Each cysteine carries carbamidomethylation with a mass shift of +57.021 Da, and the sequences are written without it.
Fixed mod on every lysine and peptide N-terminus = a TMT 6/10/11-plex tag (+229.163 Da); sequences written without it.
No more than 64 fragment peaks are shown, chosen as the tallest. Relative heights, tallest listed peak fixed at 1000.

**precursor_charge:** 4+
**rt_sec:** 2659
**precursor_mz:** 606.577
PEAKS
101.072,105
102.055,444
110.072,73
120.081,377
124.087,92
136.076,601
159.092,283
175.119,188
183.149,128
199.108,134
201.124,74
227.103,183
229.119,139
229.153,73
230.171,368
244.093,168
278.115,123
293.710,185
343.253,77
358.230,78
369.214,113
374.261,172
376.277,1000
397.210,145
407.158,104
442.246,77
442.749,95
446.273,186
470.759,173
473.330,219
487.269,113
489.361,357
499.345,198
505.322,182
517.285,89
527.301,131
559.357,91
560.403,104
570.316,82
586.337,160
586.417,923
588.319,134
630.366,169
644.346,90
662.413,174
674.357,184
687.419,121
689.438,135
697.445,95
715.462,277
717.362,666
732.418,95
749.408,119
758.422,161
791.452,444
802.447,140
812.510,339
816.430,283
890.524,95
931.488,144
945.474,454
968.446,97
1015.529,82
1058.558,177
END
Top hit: QETEVELYNEFPEPIK, 0.99
Modifications: only the fixed ones
Share of listed intensity explained: 61%
Bond coverage: 12 of 15
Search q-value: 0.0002
Protein match: Ras-related protein Rab-7a (RAB7A, P51149)
Species: Homo sapiens
Order not shown by the fragments: Y8-F11
Marked peaks:
  101.072 imm. Q
  102.055 imm. E
  120.081 imm. F
  136.076 imm. Y
  199.108 int. PE-CO
  201.124 int. EV-CO
  227.103 int. PE
  229.119 int. EV
  230.171 cleaved tag
  244.093 int. NE
  278.115 int. YN
  293.710 y_3++
  358.230 b_1
  376.277 y_1
  407.158 int. YNE
  487.269 b_2
  489.361 y_2
  586.417 y_3
  588.319 b_3
  674.357 y_9-H2O++
  697.445 y_4-H2O
  715.462 y_4
  717.362 b_4
  812.510 y_5
  816.430 b_5
  945.474 b_6
  1058.558 b_7

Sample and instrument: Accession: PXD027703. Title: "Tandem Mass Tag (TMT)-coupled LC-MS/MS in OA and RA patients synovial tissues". The material is from Homo sapiens. The protease here was trypsin. Spectra were recorded on Q Exactive using HCD fragmentation.